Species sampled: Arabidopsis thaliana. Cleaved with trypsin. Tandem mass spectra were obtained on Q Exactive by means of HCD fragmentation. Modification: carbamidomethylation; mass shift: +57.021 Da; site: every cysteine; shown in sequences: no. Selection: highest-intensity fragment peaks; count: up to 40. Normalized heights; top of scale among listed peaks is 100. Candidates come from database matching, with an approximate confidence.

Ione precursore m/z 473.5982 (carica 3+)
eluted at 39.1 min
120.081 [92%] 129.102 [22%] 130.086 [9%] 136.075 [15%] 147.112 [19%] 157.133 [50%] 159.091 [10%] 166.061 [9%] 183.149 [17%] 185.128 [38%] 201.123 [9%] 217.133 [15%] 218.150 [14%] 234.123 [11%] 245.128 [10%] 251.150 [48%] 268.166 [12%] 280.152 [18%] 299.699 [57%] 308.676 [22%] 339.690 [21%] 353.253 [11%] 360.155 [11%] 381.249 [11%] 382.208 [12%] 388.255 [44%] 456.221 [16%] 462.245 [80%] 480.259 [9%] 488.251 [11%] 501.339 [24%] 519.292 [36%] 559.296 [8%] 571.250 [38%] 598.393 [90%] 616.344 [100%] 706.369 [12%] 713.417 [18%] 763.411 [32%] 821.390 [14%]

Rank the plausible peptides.
LHPGGPFDPLGLAK, very strong

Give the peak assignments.
y1 = 147.11, y2 = 218.15, y4 = 388.26, y5 = 501.34, y6 = 598.39, y6++ = 299.70, y7 = 713.42, b2 = 251.15, b5 = 462.25, b6 = 559.30, b6++ = 280.15, b7 = 706.37, b8 = 821.39, y1-H2O = 129.10, y1-NH3 = 130.09, y2-NH3 = 201.12, int. LA-CO = 157.13, int. LA = 185.13, int. PF-CO = 217.13, int. PF = 245.13, int. PLG = 268.17, int. PFD = 360.16, int. PLGL = 381.25, int. PGGPF = 456.22, int. PGGPFD = 571.25, immonium F = 120.08

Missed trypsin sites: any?
No missed cleavages.